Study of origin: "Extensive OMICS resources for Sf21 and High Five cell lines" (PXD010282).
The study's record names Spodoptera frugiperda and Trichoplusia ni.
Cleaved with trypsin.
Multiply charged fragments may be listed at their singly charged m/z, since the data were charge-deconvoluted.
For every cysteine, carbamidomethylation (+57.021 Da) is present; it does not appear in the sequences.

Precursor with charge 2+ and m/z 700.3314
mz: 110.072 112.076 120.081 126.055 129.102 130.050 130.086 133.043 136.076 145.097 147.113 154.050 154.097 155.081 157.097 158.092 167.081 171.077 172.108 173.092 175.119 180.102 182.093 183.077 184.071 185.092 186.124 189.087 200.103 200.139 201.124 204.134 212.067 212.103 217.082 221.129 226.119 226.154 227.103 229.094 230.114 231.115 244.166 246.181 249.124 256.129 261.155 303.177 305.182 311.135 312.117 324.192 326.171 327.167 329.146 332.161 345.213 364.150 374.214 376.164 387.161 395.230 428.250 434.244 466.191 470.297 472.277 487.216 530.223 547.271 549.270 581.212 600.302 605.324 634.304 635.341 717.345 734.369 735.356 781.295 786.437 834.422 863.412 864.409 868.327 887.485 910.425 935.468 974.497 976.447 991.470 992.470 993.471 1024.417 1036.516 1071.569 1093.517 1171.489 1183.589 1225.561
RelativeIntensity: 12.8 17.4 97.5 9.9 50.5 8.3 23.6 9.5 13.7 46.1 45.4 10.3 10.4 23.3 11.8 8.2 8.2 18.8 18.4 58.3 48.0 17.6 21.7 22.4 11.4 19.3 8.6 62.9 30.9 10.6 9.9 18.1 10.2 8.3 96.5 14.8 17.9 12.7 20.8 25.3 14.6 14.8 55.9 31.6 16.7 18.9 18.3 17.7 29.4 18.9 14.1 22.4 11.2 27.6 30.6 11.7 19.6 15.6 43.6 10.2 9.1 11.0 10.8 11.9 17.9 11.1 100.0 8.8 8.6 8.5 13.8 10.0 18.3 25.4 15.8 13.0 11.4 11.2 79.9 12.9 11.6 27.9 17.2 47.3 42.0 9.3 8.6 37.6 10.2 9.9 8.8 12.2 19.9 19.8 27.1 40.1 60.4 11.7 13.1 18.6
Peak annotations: y1 (147.113), y2 (244.166), y3 (345.213), y5 (547.271), y6 (634.304), y7 (735.356), y8 (834.422), y9 (935.468), y10 (1036.516), y11 (1183.589), b2 (217.082), b3 (364.150), y1-H2O (129.102), y1-NH3 (130.086), y2-H2O (226.154), y7-H2O (717.345), a2 (189.087), F immonium (120.081)
Best candidate: SEFTTVTSSDTPK
Reliability: 99%
PTMs: none
Error: -2.3 ppm
Bond coverage: 10 of 12
Neutral mass: 1398.648 Da
Termini: one end was not made by the enzyme
Order taken from the database: S1-E2, S9-D10